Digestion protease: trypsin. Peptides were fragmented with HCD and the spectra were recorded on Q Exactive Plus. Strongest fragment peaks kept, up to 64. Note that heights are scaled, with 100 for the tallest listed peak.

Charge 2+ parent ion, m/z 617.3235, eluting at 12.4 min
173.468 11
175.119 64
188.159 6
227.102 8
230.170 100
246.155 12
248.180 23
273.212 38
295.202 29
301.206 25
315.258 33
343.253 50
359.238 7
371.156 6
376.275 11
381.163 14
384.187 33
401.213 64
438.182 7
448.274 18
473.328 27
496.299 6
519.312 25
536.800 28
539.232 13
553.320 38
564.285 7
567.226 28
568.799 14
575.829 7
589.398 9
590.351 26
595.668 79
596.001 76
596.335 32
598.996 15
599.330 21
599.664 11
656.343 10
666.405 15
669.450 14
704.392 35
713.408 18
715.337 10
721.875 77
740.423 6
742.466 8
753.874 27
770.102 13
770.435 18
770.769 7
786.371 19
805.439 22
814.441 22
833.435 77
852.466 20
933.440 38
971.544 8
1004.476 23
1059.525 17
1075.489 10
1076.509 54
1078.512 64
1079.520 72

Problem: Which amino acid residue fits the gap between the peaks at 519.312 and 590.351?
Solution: The residue mass of alanine (A) is 71.037, which matches the gap of 71.039.

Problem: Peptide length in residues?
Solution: A total of 9 residues.

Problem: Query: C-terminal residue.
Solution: It is arginine (R).

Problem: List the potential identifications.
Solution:
* [TMT6plex]-AFAANEPER	0.99

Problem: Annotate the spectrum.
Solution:
175.119: y1
230.170: whole tag
273.212: a1
301.206: b1
384.187: y3-NH3
401.213: y3
448.274: b2
519.312: b3
590.351: b4
704.392: b5
715.337: y6
786.371: y7
805.439: a6
833.435: b6
933.440: y8
1059.525: b8

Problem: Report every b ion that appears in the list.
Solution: b1, b2, b3, b4, b5, b6 and b8.

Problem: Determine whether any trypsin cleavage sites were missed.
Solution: Missed cleavages: none.